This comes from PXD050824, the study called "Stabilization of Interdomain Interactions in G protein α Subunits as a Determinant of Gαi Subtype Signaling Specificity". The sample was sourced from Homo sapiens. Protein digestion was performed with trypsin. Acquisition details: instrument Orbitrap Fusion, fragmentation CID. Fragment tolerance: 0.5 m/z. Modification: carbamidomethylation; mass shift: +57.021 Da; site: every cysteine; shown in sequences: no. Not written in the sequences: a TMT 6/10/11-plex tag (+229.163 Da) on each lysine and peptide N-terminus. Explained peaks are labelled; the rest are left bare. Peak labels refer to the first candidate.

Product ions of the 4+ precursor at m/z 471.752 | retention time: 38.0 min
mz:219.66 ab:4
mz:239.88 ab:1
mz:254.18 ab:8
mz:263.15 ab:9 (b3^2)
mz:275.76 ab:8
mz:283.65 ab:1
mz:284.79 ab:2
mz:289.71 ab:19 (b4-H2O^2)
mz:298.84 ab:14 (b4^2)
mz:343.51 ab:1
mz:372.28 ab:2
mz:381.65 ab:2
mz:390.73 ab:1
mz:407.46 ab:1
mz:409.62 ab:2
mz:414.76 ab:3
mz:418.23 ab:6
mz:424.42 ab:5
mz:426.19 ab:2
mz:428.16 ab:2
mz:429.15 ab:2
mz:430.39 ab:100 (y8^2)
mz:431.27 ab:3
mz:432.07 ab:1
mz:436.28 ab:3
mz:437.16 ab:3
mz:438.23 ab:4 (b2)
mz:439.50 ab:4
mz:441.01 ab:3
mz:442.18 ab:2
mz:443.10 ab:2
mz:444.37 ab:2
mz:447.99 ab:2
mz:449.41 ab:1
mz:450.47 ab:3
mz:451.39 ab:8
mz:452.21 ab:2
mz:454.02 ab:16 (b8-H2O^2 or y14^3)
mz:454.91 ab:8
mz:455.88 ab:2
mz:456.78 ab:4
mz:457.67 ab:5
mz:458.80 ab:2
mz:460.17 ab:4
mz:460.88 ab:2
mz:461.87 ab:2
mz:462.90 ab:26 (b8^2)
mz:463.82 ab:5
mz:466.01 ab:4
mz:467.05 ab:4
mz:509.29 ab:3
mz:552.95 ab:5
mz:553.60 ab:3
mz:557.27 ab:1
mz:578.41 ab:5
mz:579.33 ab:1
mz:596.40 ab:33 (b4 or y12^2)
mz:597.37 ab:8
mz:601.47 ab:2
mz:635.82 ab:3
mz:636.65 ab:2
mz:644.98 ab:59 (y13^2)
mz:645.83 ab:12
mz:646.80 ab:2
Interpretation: AHSAPSSGTSSRPGSIR
Confidence: 99%
PTMs: only the fixed ones | Chemical formula: C74[13C]4H131N26[15N]O27 | Calculated monoisotopic mass: 1882.9812 Da | Explained intensity: 61% | Bond coverage: 5 of 16 | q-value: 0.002 | Protein match: Kinesin-like protein KIFC3 (KIFC3, Q9BVG8) | Position in protein: 803-819 | Taxon: Homo sapiens